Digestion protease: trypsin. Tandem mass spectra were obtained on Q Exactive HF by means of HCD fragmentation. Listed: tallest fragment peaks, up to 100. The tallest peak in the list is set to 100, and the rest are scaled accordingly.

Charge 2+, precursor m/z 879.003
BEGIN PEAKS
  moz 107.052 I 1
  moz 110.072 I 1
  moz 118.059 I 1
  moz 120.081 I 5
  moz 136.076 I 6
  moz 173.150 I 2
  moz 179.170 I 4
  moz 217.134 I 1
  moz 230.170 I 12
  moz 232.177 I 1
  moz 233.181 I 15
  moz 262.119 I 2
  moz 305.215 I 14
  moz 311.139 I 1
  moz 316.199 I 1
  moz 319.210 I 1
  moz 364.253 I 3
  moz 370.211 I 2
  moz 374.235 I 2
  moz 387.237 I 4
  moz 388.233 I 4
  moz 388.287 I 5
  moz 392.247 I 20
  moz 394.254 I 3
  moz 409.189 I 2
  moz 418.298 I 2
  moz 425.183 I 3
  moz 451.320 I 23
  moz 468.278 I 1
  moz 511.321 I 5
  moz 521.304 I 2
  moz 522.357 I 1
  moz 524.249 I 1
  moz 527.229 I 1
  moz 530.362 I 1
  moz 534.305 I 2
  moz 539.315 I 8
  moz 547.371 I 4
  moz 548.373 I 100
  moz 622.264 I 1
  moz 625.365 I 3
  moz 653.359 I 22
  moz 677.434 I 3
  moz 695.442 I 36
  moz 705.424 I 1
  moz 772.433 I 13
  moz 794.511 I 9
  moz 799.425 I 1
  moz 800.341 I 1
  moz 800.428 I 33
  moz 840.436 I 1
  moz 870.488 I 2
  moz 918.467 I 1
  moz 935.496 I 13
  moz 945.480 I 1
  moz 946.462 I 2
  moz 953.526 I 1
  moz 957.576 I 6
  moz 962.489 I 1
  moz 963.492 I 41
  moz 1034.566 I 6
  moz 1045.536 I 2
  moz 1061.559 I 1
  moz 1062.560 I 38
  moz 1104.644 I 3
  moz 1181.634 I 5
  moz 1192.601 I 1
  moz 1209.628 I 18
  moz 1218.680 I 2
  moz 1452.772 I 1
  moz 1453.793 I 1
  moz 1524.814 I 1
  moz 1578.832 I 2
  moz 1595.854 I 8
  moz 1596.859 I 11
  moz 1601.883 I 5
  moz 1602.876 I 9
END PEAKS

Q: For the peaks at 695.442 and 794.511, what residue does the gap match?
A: Taking the difference yields 99.069, in agreement with valine (V), residue mass 99.068.

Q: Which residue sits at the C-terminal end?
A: It is lysine (K).

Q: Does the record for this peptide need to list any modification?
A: Yes. Reportable: a TMTpro tag on the N-terminus and a TMTpro tag on K9.

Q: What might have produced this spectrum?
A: (tmtpro)-SFNFYVFPK(tmtpro) (0.99)

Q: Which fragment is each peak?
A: 120.081 is imm. F, 136.076 is imm. Y, 262.119 is int FN, 305.215 is cleaved tag, 311.139 is int FY, 364.253 is a1, 392.247 is b1, 409.189 is int FNF, 425.183 is int NFY, 451.320 is y1, 511.321 is a2, 521.304 is b2-H2O, 524.249 is int NFYV, 530.362 is y2-H2O, 539.315 is b2, 548.373 is y2, 625.365 is a3, 653.359 is b3, 677.434 is y3-H2O, 695.442 is y3, 772.433 is a4, 794.511 is y4, 800.428 is b4, 870.488 is precursor-NH3++, 935.496 is a5, 945.480 is b5-H2O, 946.462 is b5-NH3, 957.576 is y5, 963.492 is b5, 1034.566 is a6, 1045.536 is b6-NH3, 1062.560 is b6, 1104.644 is y6, 1181.634 is a7, 1192.601 is b7-NH3, 1209.628 is b7, 1218.680 is y7

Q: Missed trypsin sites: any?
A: There are none.

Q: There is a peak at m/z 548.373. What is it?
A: The ion y2 gives the peak at m/z 548.373; it corresponds to the last 2 residues (PK), charge 1+.

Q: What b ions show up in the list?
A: b1, b2, b3, b4, b5, b6 and b7.